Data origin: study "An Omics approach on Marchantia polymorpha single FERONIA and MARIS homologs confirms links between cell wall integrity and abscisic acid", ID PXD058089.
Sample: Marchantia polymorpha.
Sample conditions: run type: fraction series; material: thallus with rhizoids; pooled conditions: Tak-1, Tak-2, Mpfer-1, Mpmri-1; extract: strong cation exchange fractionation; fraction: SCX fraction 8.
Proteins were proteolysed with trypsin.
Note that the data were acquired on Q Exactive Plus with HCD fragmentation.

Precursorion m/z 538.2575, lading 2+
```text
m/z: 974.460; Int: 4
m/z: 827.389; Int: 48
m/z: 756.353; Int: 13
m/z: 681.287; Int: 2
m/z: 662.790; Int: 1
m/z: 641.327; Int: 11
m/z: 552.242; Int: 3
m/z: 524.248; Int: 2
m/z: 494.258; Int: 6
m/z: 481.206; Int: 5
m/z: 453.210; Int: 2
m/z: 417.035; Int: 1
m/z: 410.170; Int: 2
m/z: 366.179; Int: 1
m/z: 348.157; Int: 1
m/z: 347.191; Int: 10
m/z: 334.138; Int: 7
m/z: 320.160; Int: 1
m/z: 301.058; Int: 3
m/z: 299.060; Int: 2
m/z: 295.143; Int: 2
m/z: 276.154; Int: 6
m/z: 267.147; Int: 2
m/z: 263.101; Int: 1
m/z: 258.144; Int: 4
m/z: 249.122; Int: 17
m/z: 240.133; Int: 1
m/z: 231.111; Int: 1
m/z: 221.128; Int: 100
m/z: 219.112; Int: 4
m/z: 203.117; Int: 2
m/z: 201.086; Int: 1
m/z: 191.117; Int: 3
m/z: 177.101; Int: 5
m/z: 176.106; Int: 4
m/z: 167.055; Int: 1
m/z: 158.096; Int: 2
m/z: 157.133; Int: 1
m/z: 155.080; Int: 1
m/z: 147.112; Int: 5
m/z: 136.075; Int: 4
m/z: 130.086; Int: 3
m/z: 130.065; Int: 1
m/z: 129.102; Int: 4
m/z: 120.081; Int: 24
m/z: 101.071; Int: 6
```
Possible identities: {"TFADFFAEK": "99%"}
Modified residues: none
Precursor error: -1.6 ppm
Explained intensity: 87%
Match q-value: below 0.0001
Observed mass: 1074.500 Da
Order taken from the database: none
Peak assignments: 147.112 = y1+, 276.154 = y2+, 347.191 = y3+, 494.258 = y4+, 641.327 = y5+, 756.353 = y6+, 827.389 = y7+, 974.460 = y8+, 249.122 = b2+, 320.160 = b3+, 129.102 = y1-H2O+, 130.086 = y1-NH3+, 258.144 = y2-H2O+, 231.111 = b2-H2O+, 221.128 = a2+, 191.117 = int. FA-CO, 201.086 = int. AE, 219.112 = int. FA, 263.101 = int. DF, 267.147 = int. FF-CO, 295.143 = int. FF, 334.138 = int. FAD, 348.157 = int. FAE, 366.179 = int. FFA, 410.170 = int. DFF, 481.206 = int. FADF, 120.081 = imm. F